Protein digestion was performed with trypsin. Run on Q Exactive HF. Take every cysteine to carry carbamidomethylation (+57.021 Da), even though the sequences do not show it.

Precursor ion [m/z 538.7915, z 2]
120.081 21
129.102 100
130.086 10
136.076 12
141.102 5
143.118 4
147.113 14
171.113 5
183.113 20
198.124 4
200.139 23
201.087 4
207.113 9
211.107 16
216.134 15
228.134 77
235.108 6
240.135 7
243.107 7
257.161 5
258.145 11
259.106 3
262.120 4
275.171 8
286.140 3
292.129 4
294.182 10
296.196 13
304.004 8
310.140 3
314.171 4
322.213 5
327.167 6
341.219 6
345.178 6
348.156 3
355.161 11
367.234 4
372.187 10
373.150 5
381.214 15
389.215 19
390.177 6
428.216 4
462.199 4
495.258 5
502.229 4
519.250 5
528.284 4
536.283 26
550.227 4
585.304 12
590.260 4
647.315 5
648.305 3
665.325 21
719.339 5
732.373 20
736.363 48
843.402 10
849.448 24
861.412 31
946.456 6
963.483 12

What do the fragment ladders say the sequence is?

The neutral mass is 1075.568 Da for the 2+ precursor at m/z 538.7915.

y ions: C-terminus first, starting mass water plus a proton (19.018):
y1 147.113: +128.095 = K
y2 275.171: +128.058 = Q
y3 389.215: +114.044 = N
y4 536.283: +147.068 = F
y5 665.325: +129.042 = E
y6 736.363: +71.038 = A
y7 849.448: +113.085 = L/I
y8 963.483: +114.035 = N
Step from the last y ion to MH+: 113.09 = L/I

b ladder as read from the N-terminus, with a proton (1.007) as the base:
b2 228.134: +227.127 = a mass that would fit A + R, or L/I + N, or Q + V
b3 341.219: +113.085 = L/I

The peptide in the match is INIAEFNQK, at 1075.566 Da by calculation. Caveat: nothing in these steps tells L from I.

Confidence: 99%
Ions assigned: 129.102 [y1-H2O], 228.134 [b2], 736.363 [y6], 536.283 [y4], 849.448 [y7], 200.139 [a2], 120.081 [immonium F], 665.325 [y5], 389.215 [y3], 211.107 [b2-NH3], 147.113 [y1], 963.483 [y8], 258.145 [y2-NH3], 130.086 [y1-NH3], 372.187 [y3-NH3], 275.171 [y2], 243.107 [int(NQ)], 341.219 [b3], 390.177 [int(FNQ)], 946.456 [y8-NH3], 647.315 [y5-H2O], 719.339 [y6-NH3], 257.161 [y2-H2O], 462.199 [int(AEFN)], 262.120 [int(FN)], 428.216 [int(NIAE)], 201.087 [int(AE)], 314.171 [int(IAE)], 648.305 [y5-NH3], 348.156 [int(AEF)]
Likely also present: SKEFGFSFK, charge 2, m/z 538.78; its peaks: 216.134 [b2], 294.182 [y2], 345.178 [b3], 381.214 [y3], 528.284 [y4], 585.304 [y5], 732.373 [y6], 861.412 [y7]